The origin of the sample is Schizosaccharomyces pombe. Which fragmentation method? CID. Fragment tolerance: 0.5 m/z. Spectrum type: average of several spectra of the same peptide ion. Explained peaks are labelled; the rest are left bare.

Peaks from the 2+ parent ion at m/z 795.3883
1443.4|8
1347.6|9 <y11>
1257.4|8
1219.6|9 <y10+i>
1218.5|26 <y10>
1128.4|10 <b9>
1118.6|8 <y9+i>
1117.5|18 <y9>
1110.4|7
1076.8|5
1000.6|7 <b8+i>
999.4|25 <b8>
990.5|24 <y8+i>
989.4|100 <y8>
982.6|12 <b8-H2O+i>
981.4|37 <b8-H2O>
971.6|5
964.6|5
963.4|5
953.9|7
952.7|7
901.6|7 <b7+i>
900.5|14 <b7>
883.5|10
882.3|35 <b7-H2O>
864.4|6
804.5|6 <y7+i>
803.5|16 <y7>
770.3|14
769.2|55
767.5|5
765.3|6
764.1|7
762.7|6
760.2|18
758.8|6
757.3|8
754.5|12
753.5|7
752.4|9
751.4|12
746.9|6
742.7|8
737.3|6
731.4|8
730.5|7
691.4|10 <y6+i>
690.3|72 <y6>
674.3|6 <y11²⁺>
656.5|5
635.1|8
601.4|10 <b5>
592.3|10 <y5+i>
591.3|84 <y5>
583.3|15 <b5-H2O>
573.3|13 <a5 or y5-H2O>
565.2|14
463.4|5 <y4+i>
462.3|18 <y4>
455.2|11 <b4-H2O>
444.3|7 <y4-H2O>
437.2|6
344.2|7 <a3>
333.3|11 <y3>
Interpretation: ELETQWLVEEGEK
Estimated probability: 0.99
Mods: none
Formula: C70H108N16O26
Calculated monoisotopic mass: 1588.7621 Da
Explained intensity: 68%
Backbone bonds with an ion: 9 of 12
Order not shown by the fragments: E1-L2, G11-K13